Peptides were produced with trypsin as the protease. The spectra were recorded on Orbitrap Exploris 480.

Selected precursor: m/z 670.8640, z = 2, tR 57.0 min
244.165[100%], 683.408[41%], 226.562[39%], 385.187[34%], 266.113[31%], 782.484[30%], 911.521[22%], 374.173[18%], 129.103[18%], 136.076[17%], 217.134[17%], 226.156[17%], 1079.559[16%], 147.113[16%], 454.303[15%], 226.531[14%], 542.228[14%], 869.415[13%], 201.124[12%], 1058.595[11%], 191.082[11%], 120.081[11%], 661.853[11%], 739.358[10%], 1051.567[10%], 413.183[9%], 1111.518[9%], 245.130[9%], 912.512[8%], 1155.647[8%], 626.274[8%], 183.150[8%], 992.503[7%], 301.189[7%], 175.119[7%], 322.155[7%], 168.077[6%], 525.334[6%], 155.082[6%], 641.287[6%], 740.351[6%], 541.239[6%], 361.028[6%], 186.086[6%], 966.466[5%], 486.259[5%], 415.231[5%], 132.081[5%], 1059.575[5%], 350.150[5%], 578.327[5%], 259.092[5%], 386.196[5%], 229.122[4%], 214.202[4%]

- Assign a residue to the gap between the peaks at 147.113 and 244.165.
  The residue mass of proline (P) is 97.053, which matches the gap of 97.052.

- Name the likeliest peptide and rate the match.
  {"QGPFEVGTAPIPK": "99%"}

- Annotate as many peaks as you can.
  120.081 -> imm. F, 129.103 -> y1-H2O, 147.113 -> y1, 155.082 -> GP internal, 168.077 -> b2-H2O, 186.086 -> b2, 217.134 -> PF-CO internal, 226.156 -> y2-H2O, 244.165 -> y2, 245.130 -> PF internal, 266.113 -> b3-NH3, 374.173 -> PFE internal, 413.183 -> b4-NH3, 454.303 -> y4, 525.334 -> y5, 541.239 -> b5-H2O, 542.228 -> b5-NH3, 578.327 -> y11 2+, 641.287 -> b6-NH3, 661.853 -> parent-H2O 2+, 683.408 -> y7, 782.484 -> y8, 869.415 -> b9-H2O, 911.521 -> y9, 966.466 -> b10-H2O, 1058.595 -> y10, 1079.559 -> b11-H2O, 1155.647 -> y11

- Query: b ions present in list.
  b2.

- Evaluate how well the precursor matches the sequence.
  Calc. m/z 670.8641, error -0.1 ppm.

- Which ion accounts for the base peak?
  m/z 244.165 is identified as y2, representing the last 2 residues (PK), charge 1+.